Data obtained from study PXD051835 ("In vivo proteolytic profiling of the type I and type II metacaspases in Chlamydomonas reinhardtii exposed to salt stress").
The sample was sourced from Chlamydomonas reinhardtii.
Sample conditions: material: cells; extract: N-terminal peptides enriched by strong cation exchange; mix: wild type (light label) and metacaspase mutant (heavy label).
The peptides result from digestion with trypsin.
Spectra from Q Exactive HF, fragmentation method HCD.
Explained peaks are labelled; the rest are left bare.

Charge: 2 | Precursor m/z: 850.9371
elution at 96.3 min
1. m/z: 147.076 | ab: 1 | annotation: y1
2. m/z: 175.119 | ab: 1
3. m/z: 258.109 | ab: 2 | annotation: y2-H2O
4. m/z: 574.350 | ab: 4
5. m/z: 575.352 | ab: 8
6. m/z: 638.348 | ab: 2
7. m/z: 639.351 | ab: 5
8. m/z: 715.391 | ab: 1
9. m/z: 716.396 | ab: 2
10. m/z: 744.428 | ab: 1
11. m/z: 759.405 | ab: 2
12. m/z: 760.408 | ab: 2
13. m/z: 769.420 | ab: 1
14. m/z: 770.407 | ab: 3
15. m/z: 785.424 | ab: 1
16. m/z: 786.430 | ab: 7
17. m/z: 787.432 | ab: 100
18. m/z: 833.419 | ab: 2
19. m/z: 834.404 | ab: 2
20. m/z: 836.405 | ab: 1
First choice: NAGLTGGPPPPPAGQLEQ
Confidence: weak
Neutral mass: 1699.860 Da